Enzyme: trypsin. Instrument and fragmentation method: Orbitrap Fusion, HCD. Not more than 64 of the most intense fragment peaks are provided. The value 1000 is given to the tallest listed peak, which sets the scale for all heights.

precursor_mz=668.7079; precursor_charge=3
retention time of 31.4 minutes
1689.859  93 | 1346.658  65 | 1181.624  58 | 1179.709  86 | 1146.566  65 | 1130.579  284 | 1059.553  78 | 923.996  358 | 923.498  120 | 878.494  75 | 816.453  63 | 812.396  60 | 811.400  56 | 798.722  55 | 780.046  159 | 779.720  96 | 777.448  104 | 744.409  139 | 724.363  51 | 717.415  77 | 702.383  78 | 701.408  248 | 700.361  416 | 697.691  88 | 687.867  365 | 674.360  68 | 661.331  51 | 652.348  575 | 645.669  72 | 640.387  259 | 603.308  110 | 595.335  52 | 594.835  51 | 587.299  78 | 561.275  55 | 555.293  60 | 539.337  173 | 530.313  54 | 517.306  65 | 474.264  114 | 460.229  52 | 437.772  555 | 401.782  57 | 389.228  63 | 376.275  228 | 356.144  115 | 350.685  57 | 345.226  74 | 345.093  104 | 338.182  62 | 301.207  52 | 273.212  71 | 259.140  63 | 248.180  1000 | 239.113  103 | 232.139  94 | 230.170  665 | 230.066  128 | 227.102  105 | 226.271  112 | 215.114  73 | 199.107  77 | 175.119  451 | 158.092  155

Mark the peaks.
230.170 = tag ion, 652.348 = b9++, 437.772 = b4++, 175.119 = y1+, 687.867 = b10++, 1130.579 = y11+, 158.092 = y1-NH3+, 744.409 = b11++, 273.212 = a1+, 517.306 = y4+, 1346.658 = y13+, 259.140 = y2-NH3+, 816.453 = y7+, 530.313 = b7++, 301.207 = b1+, 595.335 = b8++ iso1, 594.835 = b8++

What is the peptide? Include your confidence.
(tmt)-AK(tmt)TDAGGEDAILQTR [99%]

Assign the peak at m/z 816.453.
That peak, m/z 816.453, is y7+: the last 7 residues (DAILQTR), charge 1+.

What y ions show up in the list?
y1, y4, y7, y11 and y13.

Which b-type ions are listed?
b1, b4, b7, b8, b9, b10 and b11.